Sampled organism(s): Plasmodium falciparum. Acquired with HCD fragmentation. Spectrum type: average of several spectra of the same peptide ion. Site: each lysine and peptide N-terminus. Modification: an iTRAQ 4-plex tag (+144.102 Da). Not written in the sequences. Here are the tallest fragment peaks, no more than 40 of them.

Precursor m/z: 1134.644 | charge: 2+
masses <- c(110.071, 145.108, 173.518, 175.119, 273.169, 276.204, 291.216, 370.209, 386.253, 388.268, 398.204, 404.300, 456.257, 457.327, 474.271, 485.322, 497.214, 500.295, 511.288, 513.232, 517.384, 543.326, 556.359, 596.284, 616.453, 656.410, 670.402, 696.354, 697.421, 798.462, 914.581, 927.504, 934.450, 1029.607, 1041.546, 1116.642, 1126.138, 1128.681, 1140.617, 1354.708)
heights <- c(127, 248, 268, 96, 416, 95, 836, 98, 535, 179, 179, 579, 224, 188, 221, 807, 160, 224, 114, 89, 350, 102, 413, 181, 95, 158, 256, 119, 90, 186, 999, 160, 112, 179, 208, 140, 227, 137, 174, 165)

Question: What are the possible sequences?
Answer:
1. QLVANQENVVDPSNVIIK: 99%

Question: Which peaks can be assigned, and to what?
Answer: 291.216 is y1 | 404.300 is y2 | 517.384 is y3 | 616.453 is y4 | 914.581 is y7 | 1029.607 is y8 | 1128.681 is y9 | 273.169 is b1 | 386.253 is b2 | 485.322 is b3 | 556.359 is b4 | 670.402 is b5 | 798.462 is b6 | 927.504 is b7 | 1041.546 is b8 | 1140.617 is b9 | 1354.708 is b11 | 457.327 is a3 | 1126.138 is p-NH3^2+ | 398.204 is internal-PSNV | 511.288 is internal-PSNVI | 145.108 is intact tag

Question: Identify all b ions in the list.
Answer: b1, b2, b3, b4, b5, b6, b7, b8, b9 and b11.